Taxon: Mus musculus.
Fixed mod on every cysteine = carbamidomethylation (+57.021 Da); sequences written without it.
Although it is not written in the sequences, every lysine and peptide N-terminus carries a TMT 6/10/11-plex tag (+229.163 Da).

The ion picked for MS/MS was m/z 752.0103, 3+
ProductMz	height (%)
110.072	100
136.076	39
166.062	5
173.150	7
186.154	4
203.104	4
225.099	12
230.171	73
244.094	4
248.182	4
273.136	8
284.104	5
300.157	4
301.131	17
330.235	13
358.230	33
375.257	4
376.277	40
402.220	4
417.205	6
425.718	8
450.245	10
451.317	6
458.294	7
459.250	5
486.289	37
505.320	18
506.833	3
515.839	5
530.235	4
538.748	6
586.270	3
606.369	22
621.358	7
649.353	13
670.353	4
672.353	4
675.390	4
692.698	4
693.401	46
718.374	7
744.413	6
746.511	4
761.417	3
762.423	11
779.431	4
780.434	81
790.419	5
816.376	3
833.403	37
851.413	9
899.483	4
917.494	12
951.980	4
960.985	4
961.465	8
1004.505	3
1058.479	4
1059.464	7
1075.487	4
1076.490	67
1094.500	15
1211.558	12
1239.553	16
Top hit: QQYS(ph)DQDYHSSTEK
Confidence: high, 99%
Chemical formula: C87[13C]8H143N22[15N]2O37P
Calculated monoisotopic mass: 2252.9993 Da
Mass error: +4.3 ppm
Matched intensity: 80%
Bonds covered: 9 of 13
Protein match: Tight junction protein 2 (Tjp2, Q9Z0U1)
Residues: 401-414
Protein's organism: Mus musculus
Order not shown by the fragments: S4-Y8
Fragment ions:
110.072: imm(H)
136.076: imm(Y)
225.099: int(HS)
230.171: intact tag
244.094: int(DQ)
273.136: int(YH-CO)
301.131: int(YH)
330.235: a1
358.230: b1
376.277: y1
450.245: y6-H2O^2
458.294: a2
459.250: y6^2
486.289: b2
505.320: y2
606.369: y3
621.358: a3
649.353: b3
675.390: y4-H2O
693.401: y4
718.374: b4-H3PO4
762.423: y5-H2O
780.434: y5
833.403: b5-H3PO4
899.483: y6-H2O
917.494: y6
961.465: b6-H3PO4
1076.490: b7-H3PO4
1239.553: b8-H3PO4